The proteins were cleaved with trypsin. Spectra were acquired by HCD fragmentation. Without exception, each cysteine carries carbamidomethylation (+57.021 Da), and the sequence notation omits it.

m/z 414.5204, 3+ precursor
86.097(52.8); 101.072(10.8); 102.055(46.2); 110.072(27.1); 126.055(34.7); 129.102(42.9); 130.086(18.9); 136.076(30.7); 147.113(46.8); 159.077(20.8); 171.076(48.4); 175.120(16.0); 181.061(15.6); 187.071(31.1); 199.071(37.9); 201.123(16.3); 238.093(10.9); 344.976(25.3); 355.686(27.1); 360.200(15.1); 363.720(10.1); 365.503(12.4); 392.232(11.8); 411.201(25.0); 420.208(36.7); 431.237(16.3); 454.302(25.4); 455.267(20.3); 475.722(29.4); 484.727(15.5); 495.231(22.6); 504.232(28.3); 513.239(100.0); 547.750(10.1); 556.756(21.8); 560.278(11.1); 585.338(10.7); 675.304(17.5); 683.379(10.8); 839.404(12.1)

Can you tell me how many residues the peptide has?
It contains 10 residues.

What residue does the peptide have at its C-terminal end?
Lysine (K)

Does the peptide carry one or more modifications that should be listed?
No reportable modification.

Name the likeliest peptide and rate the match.
ESGEEFRMEK, probability 0.99

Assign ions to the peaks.
102.06 a1+
129.10 y1-H2O+
130.09 y1-NH3+
147.11 y1+
159.08 internal GE-CO
187.07 internal GE
199.07 b2-H2O+
355.69 y5++
411.20 y6-H2O++
420.21 y6++
475.72 y7-H2O++
484.73 y7++
504.23 y8-H2O++
513.24 y8++
547.75 y9-H2O++
556.76 y9++
839.40 y6+

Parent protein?
Alpha-2-macroglobulin receptor-associated protein (LRPAP1, P30533), residues 49 to 58.

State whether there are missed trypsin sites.
1 in total, after R7.